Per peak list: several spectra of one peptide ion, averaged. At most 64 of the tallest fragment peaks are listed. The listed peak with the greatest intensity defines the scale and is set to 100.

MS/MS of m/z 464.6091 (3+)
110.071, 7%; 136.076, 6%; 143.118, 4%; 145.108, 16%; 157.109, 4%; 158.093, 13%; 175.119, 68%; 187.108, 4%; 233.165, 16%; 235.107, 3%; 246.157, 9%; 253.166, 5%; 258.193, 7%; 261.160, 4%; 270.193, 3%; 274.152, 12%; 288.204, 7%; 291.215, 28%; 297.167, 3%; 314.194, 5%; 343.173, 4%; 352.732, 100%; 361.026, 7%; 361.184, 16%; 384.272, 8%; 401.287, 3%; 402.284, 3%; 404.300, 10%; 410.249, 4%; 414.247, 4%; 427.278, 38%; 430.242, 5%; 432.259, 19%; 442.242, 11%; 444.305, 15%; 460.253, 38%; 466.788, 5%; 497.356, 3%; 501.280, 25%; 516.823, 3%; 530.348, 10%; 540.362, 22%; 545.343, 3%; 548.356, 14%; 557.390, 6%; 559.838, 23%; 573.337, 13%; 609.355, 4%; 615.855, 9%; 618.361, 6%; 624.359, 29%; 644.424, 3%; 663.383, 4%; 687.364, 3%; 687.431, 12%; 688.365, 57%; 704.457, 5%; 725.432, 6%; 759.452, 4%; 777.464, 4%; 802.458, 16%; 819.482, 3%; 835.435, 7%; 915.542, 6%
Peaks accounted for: 175.119 [y1 +R]; 444.305 [y3 +LR]; 557.390 [y4 +I]; 704.457 [y5 +F]; 352.732 [y5^2+]; 819.482 [y6 +D]; 410.249 [y6^2+]; 466.788 [y7^2+ +I]; 559.838 [y9^2+ +SV]; 274.152 [b1 +(itraq4)-E]; 361.184 [b2 +S]; 460.253 [b3 +V]; 573.337 [b4 +I]; 688.365 [b5 +D]; 835.435 [b6 +F]; 609.355 [b9^2+ +ILR]; 157.109 [y1-H2O]; 158.093 [y1-NH3]; 314.194 [y2-NH3]; 427.278 [y3-NH3]; 540.362 [y4-NH3]; 687.431 [y5-NH3]; 802.458 [y6-NH3]; 915.542 [y7-NH3]; 343.173 [b2-H2O]; 442.242 [b3-H2O]; 246.157 [a1]; 432.259 [a3]; 545.343 [a4]; 187.108 [internal SV]; 233.165 [internal FI-CO]; 261.160 [internal FI]; 270.193 [internal LR]; 530.348 [internal FILR]; 145.108 [tag ion]
Top hit: (itraq4)-ESVIDFILRR
Confidence: almost certain, 99%
Could also be: none close
PTMs: an iTRAQ 4-plex tag on the N-terminus | Theoretical neutral mass: 1390.8054 Da | Bond coverage: 8 of 9 | Order taken from the database: L8-R9

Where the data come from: This sample is of Plasmodium falciparum origin. Fragmentation was done with HCD.